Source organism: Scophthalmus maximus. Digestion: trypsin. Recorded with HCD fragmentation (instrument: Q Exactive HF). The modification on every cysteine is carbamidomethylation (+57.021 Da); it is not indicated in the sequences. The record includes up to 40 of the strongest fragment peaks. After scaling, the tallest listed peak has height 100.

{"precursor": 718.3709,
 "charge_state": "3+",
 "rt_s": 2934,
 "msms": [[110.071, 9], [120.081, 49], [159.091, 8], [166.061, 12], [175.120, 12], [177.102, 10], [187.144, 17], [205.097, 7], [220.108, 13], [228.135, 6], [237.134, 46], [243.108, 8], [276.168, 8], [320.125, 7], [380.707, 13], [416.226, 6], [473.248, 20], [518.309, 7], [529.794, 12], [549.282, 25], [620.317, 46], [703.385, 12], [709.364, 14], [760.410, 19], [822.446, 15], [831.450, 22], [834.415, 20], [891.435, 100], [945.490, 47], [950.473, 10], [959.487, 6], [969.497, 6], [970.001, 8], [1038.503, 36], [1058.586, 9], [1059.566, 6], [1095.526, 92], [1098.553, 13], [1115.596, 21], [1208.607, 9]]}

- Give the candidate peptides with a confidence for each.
  VHPLAGQGANLGFGDVACLTR
Confidence: 99%

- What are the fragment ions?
  175.120 (y1) | 276.168 (y2) | 549.282 (y4) | 620.317 (y5) | 834.415 (y7) | 891.435 (y8) | 1038.503 (y9) | 1095.526 (y10) | 1208.607 (y11) | 237.134 (b2) | 518.309 (b5) | 703.385 (b7) | 760.410 (b8) | 380.707 (b8 2+) | 831.450 (b9) | 416.226 (b9 2+) | 945.490 (b10) | 473.248 (b10 2+) | 529.794 (b11 2+) | 1115.596 (b12) | 950.473 (y19-NH3 2+) | 177.102 (internal GF-CO) | 205.097 (internal GF) | 228.135 (internal NL) | 243.108 (internal GQG) | 320.125 (internal FGD) | 110.071 (immonium H) | 120.081 (immonium F)